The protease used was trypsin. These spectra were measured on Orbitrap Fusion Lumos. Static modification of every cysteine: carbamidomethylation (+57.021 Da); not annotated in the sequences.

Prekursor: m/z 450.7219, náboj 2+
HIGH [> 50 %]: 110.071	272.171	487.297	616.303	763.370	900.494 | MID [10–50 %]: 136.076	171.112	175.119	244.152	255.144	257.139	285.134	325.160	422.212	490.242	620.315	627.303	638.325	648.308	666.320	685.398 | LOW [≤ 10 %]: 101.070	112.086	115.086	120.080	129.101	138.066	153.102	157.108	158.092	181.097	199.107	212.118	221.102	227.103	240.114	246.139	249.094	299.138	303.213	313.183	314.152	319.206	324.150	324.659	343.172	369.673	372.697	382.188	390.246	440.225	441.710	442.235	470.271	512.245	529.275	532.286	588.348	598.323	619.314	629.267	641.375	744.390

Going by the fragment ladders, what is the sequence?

The neutral mass calculated from the precursor m/z 450.7219 and charge 2+ is 899.429 Da.

y ions in order from the C-terminus, measured from water plus a proton (19.018):
y1 175.119: +156.101 = R
y2 272.171: +97.052 = P
y4 529.275: +257.104 = a gap, perhaps A + W, or E + Q
y5 616.303: +87.028 = S
y6 763.370: +147.067 = F
From the final y ion to the whole peptide (MH+): 137.07 = H

The b-ion series, read from the N-terminus, with a start of 1.007 (one proton):
b2 285.134: +284.127 = a gap, perhaps F + H
b(n) 629.267: +344.133 = a gap (residues unknown)
Subtract the last b ion from the whole peptide (MH+, less water): 253.16 = a gap, perhaps P + R

So far the sequence reads HFS{257.104}PR, with masses in place of the unread parts.

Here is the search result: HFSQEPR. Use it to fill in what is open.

The gap of 257.104 is QE, calculated 257.101.
Peptide mass: 899.425 Da (calculated).

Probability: 0.98
Peak identities: Imm-Q = 101.070, Imm-H = 110.071, Imm-R-NH3 = 112.086, Imm-F = 120.080, y1-H2O = 157.108, y1-NH3 = 158.092, y1 = 175.119, int. EP-CO = 199.107, int. EP = 227.103, y2-NH3 = 255.144, a2 = 257.139, y2 = 272.171, b2 = 285.134, y6²⁺ = 382.188, prec-H2O²⁺ = 441.710, y4-NH3 = 512.245, y4 = 529.275, y5 = 616.303, b5 = 629.267, y6 = 763.370